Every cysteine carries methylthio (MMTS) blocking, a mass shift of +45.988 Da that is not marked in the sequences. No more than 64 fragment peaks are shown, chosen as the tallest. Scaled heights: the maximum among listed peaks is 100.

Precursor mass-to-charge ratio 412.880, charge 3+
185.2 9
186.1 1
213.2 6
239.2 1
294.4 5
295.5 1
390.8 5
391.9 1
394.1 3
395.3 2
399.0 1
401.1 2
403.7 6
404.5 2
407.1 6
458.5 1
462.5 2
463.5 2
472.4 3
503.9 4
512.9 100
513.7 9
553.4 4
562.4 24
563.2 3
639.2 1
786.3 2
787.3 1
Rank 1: LVTHFSEEFK
Assignment confidence: secure
Next best: nothing close
Modified residues: none
Monoisotopic mass: 1235.6186 Da
Bonds covered: 6 of 9
Stretches of unproven order: S6-E8, F9-K10
Ions assigned: a2 185.2 | b2 213.2 | prec-H2O³⁺ 407.1 | y7²⁺ 462.5 | b8-H2O²⁺ 463.5 | b8²⁺ 472.4 | y8-H2O²⁺ 503.9 | y8²⁺ 512.9 | y9-H2O²⁺ 553.4 | y9²⁺ 562.4 | y5 639.2 | y6 786.3 | y6 isotope 787.3

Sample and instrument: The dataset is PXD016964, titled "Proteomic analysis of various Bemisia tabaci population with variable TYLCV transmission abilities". The sample material stems from Bemisia tabaci. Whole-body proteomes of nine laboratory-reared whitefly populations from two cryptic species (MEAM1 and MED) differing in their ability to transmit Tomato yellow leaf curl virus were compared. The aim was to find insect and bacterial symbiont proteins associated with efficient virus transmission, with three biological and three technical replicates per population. Recorded for this sample: material: whole adult insects; medium: cotton seedlings. Proteins were digested with trypsin. Data were collected on LTQ Orbitrap Velos. Low-resolution MS/MS; allow 0.5 m/z on fragment masses.